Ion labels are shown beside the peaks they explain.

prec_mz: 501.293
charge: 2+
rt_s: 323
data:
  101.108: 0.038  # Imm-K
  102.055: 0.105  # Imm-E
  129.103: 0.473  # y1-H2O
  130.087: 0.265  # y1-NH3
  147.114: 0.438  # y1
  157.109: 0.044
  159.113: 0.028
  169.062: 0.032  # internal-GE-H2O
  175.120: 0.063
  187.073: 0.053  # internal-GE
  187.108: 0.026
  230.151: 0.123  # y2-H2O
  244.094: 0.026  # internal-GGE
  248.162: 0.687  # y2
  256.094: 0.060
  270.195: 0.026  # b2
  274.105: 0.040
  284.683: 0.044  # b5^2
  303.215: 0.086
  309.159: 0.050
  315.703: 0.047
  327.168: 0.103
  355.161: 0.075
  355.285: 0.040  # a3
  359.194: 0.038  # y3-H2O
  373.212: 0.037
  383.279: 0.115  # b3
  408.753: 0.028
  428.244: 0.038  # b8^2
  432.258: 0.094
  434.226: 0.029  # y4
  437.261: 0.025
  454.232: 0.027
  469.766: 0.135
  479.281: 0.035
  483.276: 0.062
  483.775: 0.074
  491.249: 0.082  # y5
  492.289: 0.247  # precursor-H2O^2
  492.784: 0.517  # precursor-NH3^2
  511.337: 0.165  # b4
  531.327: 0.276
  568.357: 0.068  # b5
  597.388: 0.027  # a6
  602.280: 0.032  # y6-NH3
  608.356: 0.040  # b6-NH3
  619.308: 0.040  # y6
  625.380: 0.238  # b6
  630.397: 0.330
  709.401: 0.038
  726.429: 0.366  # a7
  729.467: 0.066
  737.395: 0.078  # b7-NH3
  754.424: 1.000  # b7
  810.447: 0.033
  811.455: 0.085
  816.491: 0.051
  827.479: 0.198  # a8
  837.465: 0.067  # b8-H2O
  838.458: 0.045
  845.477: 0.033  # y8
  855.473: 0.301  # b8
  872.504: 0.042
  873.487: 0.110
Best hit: RLIQGGETK [near certain, 99%]
Formula: C42H76N14O14 | Explained intensity: 73% | Bonds covered: 8 of 8 | Species: Acididesulfobacillus acetoxydans | Measured neutral mass: 1000.571 Da

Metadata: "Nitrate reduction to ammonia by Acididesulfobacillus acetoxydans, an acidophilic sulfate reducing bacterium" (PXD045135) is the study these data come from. organism=Acididesulfobacillus acetoxydans. Sample conditions: strain: DSM 29876; material: cells; medium: anoxic basal medium with glycerol and yeast extract; time: mid-exponential phase; treatment: sulfate as electron acceptor (20 mM sulfate). Protein digestion was performed with trypsin. The measurements used Orbitrap Exploris 480 as the mass spectrometer and HCD for fragmentation.